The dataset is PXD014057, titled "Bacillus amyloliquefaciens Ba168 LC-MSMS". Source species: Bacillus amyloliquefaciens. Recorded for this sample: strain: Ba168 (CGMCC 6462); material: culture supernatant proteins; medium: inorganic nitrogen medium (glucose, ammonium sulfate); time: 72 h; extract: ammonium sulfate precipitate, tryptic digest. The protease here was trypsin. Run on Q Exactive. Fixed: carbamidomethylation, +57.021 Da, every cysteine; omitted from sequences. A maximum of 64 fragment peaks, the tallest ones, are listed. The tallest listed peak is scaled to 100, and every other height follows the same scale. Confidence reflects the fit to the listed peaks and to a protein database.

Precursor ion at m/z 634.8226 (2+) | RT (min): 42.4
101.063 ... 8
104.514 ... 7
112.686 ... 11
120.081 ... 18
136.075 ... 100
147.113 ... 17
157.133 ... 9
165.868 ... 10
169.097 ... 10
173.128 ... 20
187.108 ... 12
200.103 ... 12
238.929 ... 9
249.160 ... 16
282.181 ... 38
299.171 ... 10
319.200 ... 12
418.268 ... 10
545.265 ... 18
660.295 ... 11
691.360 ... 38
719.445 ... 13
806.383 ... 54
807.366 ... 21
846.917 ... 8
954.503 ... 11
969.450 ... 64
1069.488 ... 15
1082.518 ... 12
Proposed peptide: VSLYDGTDVTAK
Estimated probability: 99%
Molecular formula: C55H89N13O21 | Precursor error: +0.8 ppm | Bonds covered: 7 of 11 | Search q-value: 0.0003 | Order not shown by the fragments: V1-S2, G6-D8, T10-A11
Peak assignments: 136.075 -> Y immonium; 147.113 -> y1+; 169.097 -> b2-H2O+; 187.108 -> b2+; 282.181 -> b3-H2O+; 319.200 -> y3+; 418.268 -> y4+; 691.360 -> y7+; 806.383 -> y8+; 969.450 -> y9+; 1082.518 -> y10+
Probably mixed in: QAVYFDTPDGR (2+), giving 200.103 -> b2+; 299.171 -> b3+; 545.265 -> y5+; 660.295 -> y6+; 807.366 -> y7+; 1069.488 -> y9+